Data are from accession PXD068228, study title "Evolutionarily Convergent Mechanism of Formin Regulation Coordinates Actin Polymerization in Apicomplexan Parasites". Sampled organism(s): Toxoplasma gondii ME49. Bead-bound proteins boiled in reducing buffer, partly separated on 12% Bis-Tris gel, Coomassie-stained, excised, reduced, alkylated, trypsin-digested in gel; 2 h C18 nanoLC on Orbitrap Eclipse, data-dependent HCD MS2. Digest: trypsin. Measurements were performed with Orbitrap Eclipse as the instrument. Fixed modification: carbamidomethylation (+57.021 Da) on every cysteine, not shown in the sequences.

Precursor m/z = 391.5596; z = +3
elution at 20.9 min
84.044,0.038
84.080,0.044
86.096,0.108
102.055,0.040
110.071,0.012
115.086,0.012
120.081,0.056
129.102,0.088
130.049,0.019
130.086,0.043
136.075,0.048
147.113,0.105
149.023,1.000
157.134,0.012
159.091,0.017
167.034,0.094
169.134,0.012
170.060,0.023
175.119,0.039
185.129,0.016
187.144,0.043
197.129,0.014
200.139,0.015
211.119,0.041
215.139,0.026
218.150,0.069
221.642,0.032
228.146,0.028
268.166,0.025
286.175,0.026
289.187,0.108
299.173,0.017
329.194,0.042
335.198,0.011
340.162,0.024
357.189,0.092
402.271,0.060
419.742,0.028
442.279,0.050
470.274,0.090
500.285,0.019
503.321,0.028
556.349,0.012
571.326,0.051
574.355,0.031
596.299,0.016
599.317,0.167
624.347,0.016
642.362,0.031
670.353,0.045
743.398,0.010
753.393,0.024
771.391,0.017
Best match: ARELEATIAAK (high)
Modified residues: none; Precursor mass error: +0.8 ppm; Intensity explained: 48%; Cleavages seen: 9 of 10; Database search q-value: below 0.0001; Neutral mass: 1171.657 Da
Peak identities: b5 at 599.317, imm(L/I) at 86.096, y3 at 289.187, y1 at 147.113, b3 at 357.189, b4 at 470.274, y1-18 at 129.102, y2 at 218.150, y4 at 402.271, a4 at 442.279, b6 at 670.353, imm(K-17) at 84.080, y1-17 at 130.086, a3 at 329.194, b2-17 at 211.119, imm(E) at 102.055, imm(E-18) at 84.044, y6 at 574.355, a6 at 642.362, b2 at 228.146, y5 at 503.321, int(ATI) at 286.175, int(ATI-18) at 268.166, b7-18 at 753.393, b3-17 at 340.162, b7 at 771.391, y2-18 at 200.139, y6-18 at 556.349